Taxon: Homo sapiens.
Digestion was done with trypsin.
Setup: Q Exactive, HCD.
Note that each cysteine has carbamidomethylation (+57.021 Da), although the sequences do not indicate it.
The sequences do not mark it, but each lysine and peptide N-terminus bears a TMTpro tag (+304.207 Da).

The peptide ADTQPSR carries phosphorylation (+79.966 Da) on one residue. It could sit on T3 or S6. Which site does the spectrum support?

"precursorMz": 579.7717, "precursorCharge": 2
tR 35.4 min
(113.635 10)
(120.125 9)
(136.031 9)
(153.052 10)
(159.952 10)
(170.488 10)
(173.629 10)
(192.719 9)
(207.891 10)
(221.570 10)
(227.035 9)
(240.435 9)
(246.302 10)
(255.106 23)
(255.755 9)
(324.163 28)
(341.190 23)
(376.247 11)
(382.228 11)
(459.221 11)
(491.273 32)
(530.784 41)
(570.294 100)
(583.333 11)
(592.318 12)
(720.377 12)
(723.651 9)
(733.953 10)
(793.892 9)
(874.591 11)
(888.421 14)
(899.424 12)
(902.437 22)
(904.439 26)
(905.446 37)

S6 fits b3 at 592.318 and b4 at 720.377; the alternative, T3, fails to. Assigned site S6: ADTQPS[+79.9663]R.

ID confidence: 95%
Assigned peaks: 341.190 y3-H3PO4 | 376.247 b1 | 491.273 b2 | 530.784 precursor-H3PO4^2+ | 570.294 y5-H3PO4 | 592.318 b3 | 720.377 b4